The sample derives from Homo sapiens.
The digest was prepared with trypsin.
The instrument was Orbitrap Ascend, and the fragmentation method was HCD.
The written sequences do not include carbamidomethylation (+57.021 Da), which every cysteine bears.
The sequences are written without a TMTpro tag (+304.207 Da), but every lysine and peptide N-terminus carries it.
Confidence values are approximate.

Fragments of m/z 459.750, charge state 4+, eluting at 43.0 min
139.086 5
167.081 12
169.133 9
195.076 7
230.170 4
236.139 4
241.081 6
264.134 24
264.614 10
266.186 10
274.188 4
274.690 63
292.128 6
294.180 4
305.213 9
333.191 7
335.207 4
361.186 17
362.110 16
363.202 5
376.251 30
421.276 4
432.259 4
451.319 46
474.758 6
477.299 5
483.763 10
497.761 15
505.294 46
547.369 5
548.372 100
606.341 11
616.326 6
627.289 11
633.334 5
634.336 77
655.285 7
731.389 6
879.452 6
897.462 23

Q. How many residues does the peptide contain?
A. 11 residues.

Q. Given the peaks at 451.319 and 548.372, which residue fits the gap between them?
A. Observed difference: 97.053. Matching residue: proline (P). Residue mass: 97.053.

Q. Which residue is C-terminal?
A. The residue is lysine (K).

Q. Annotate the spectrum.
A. 451.319 = y1, 548.372 = y2, 274.690 = y2++, 421.276 = y5++, 376.251 = b1, 505.294 = b2, 634.336 = b3, 731.389 = b4, 616.326 = b3-H2O, 897.462 = b6-H3PO4, 477.299 = a2, 606.341 = a3, 294.180 = internal PPV, 362.110 = internal PPS[Phospho], 655.285 = internal PPS[Phospho]PPV, 305.213 = tag ion

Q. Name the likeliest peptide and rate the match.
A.
  AEEPPS[Phospho]PPVPK - 0.99

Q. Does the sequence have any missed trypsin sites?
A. No, none.

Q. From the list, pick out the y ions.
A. y1, y2 and y5.

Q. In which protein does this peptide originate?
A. DDB1- and CUL4-associated factor 5 (DCAF5, Q96JK2), residues 789 to 799.